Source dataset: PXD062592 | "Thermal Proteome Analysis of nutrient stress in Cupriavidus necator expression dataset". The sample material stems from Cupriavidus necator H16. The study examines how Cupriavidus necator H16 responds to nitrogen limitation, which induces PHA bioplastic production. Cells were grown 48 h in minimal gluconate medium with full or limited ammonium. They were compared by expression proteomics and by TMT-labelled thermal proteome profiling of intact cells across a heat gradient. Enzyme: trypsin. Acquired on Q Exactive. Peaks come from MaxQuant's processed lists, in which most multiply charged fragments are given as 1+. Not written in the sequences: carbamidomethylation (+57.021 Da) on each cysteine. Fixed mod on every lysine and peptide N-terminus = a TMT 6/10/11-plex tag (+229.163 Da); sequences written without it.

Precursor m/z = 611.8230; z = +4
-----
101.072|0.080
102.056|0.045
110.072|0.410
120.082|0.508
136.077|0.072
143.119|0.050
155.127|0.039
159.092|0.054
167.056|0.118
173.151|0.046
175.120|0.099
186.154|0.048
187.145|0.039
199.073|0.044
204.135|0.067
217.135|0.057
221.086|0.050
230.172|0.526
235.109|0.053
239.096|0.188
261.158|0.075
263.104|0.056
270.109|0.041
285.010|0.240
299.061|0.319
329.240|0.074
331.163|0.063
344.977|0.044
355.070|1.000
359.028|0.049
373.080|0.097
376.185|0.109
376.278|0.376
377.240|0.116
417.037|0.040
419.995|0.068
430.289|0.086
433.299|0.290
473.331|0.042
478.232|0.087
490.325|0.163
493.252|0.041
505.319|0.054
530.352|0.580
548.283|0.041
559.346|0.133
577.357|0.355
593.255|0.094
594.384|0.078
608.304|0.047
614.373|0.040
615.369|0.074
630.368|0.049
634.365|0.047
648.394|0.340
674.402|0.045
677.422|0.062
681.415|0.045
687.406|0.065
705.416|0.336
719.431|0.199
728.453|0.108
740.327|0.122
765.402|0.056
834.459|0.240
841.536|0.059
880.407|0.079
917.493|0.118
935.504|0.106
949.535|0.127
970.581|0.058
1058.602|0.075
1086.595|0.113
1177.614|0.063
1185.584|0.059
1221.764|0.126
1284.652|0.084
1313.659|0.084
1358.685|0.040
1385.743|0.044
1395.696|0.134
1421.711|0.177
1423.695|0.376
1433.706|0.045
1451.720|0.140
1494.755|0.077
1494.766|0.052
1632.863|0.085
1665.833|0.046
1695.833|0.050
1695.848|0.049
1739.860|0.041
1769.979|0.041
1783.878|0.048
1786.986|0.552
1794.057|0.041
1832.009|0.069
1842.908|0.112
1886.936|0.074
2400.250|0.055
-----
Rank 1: FLSQPFHVAEVFTGSPGK, carrying a calcium ion in place of two protons (+37.947 Da) at an undetermined site
Posterior probability: 0.90
Observed mass: 2443.263 Da
Interpreted peaks: 376.278 = y1; 433.299 = y2; 530.352 = y3; 674.402 = y5; 1358.685 = y11; 548.283 = y13+++; 1739.860 = y14; 377.240 = b1; 490.325 = b2; 577.357 = b3; 705.416 = b4; 949.535 = b6; 1086.595 = b7; 1423.695 = b10; 559.346 = b3-H2O; 687.406 = b4-H2O; 677.422 = a4; 1058.602 = a7; 1395.696 = a10; 101.072 = imm Q; 110.072 = imm H; 120.082 = imm F; 230.172 = tag ion